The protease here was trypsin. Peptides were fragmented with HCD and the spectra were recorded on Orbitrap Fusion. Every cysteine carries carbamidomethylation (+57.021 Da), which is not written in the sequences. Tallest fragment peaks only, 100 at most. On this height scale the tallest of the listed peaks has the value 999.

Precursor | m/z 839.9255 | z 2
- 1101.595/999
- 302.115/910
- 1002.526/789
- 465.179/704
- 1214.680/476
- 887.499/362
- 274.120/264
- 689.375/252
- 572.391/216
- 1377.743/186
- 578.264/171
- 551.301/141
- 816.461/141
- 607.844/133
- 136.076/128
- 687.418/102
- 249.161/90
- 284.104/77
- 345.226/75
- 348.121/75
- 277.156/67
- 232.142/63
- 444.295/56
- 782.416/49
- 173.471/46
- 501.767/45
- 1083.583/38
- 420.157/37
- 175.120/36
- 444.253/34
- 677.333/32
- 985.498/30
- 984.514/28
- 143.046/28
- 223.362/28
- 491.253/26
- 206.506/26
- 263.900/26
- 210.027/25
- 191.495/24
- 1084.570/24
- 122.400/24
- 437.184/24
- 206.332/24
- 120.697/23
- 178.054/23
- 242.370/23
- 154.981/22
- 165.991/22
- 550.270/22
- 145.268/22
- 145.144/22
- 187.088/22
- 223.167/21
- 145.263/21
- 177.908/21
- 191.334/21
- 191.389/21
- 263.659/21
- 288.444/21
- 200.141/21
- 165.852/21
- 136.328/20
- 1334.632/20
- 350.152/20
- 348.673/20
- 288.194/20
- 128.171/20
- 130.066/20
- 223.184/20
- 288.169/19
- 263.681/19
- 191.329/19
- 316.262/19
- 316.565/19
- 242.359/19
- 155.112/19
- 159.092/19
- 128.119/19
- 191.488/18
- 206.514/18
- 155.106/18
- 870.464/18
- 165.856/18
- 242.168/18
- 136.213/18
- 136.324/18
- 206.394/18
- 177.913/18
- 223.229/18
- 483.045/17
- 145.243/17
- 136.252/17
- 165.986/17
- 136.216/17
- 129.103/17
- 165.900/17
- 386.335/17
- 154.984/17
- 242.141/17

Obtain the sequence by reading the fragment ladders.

Precursor: m/z 839.9255; charge: 2+; neutral mass: 1677.836 Da.

The y-ion series, read from the C-terminus, with a start of 19.018 (water plus a proton):
y1 175.120: +156.102 = R
y2 232.142: +57.022 = G
y3 345.226: +113.084 = L/I
y4 444.295: +99.069 = V
y5 572.391: +128.096 = K
y6 687.418: +115.027 = D
y7 816.461: +129.043 = E
y8 887.499: +71.038 = A
y9 1002.526: +115.027 = D
y10 1101.595: +99.069 = V
y11 1214.680: +113.085 = L/I
y12 1377.743: +163.063 = Y
Going from the last y ion to the whole peptide (MH+): 301.10 = a gap that may be D + W (this step gives no order)

b ladder, read from the N-terminal end, beginning with a proton (1.007):
b2 302.115: +301.108 = a gap that may be D + W (this step gives no order)
b3 465.179: +163.064 = Y
b4 578.264: +113.085 = L/I
b5 677.333: +99.069 = V
b 1334.632: +657.299 = a gap, left open
(MH+ - H2O) less the final b ion: 326.20 = a gap, left open

What the steps support is <gap 301.108>YLVDAEDKVLGR; they leave the rest open. Mass does not tell L from I, so L stands for either.

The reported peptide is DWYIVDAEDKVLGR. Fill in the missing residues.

The gap of 301.108 is DW, calculated 301.106.
Calculated mass 1677.836 Da; observed 1677.836 Da.

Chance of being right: 99%
Ions assigned:
ion	m/z
y10	1101.595
b2	302.115
y9	1002.526
b3	465.179
y11	1214.680
y8	887.499
a2	274.120
y12^2	689.375
y5	572.391
y12	1377.743
b4	578.264
y10^2	551.301
y7	816.461
y11^2	607.844
imm(Y)	136.076
y6	687.418
YI-CO internal	249.161
b2-H2O	284.104
y3	345.226
YI internal	277.156
y2	232.142
y4	444.295
y13^2	782.416
y9^2	501.767
y10-H2O	1083.583
y1	175.120
y8^2	444.253
b5	677.333
y9-NH3	985.498
y9-H2O	984.514
YIVD internal	491.253
y10-NH3	1084.570
a3	437.184
a4	550.270
b11	1334.632
WY internal	350.152
imm(W)	159.092
y8-NH3	870.464